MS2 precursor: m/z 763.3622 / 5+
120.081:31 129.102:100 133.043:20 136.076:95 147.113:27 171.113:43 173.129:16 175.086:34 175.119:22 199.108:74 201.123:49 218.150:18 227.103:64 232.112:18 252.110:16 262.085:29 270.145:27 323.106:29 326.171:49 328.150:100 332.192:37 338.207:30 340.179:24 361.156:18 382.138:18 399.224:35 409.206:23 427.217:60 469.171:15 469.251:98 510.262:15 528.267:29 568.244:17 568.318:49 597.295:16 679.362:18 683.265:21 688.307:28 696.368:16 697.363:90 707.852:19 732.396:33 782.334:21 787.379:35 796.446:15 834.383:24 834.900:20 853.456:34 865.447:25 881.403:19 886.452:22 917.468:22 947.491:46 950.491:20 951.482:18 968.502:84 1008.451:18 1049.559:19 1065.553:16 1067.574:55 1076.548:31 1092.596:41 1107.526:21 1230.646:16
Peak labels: 147.11 -> y1 | 218.15 -> y2 | 332.19 -> y3 | 469.25 -> y4 | 568.32 -> y5 | 697.36 -> y6 | 853.46 -> y8 | 199.11 -> b2 | 328.15 -> b3 | 427.22 -> b4 | 528.27 -> b5 | 834.38 -> b15++ | 129.10 -> y1-H2O | 201.12 -> y2-NH3 | 340.18 -> y6-H2O++ | 951.48 -> y16-NH3++ | 409.21 -> b4-H2O | 171.11 -> a2 | 399.22 -> a4 | 227.10 -> int. PE | 252.11 -> int. HN | 262.09 -> int. TC(cam) | 326.17 -> int. PEV | 361.16 -> int. VTC(cam) | 382.14 -> int. HED | 469.17 -> int. SHED | 120.08 -> immonium F | 133.04 -> immonium C(cam) | 136.08 -> immonium Y
Possible peptides: {"TPEVTC(cam)VVVDVSHEDPEVQFKWYVDGVEVHNAK isolated at M+1": "50%", "TPEVTC(cam)VVVDVSHEDPEVQ(deam)FKWYVDGVEVHNAK": "40%"}
Either deamidation, or the instrument picked a heavier isotope.
Protein: Immunoglobulin heavy constant gamma 3 (IGHG3, P01860) | Taxon: Homo sapiens

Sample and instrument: The sample comes from Homo sapiens. Recorded for this sample: clinical group: histologically normal; time: fetal; material: gut; extract: basic reversed-phase peptide fractionation; method: basic reversed-phase fractionation, LTQ Orbitrap Elite; fraction: 06. Protein digestion was performed with trypsin. Acquired with HCD fragmentation.